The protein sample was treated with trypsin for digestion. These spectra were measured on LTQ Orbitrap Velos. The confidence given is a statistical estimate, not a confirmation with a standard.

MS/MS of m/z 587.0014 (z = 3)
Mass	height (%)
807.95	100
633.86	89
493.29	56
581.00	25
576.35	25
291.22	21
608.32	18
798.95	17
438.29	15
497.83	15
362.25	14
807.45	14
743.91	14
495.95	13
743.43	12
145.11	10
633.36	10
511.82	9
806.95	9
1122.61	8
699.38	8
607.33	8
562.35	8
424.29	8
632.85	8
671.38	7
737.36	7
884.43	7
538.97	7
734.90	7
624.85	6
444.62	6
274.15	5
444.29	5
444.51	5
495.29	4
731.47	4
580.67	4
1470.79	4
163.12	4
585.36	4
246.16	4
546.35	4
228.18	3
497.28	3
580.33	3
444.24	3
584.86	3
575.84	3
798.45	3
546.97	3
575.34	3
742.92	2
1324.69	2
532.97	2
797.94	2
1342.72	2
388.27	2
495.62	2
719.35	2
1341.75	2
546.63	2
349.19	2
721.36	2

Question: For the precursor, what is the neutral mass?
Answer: 1757.982 Da, where the mass equals 3 times (m/z − 1.00728).

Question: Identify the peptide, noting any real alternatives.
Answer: (itraq4)-EK(itraq4)GK(itraq4)FEDMAK(itraq4) (99%)

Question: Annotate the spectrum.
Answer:
633.86  b7 2+
493.29  y3
581.00  parent-H2O 3+
576.35  b6 2+
291.22  y1
608.32  y4
438.29  b4 2+
362.25  y2
495.95  y9 3+
743.43  y9 2+
145.11  whole tag
511.82  b5 2+
699.38  b8 2+
607.33  y8 2+
737.36  y5
884.43  y6
734.90  b9 2+
624.85  b7-H2O 2+
274.15  b1
585.36  b3-H2O
246.16  a1
546.35  b2
719.35  y5-H2O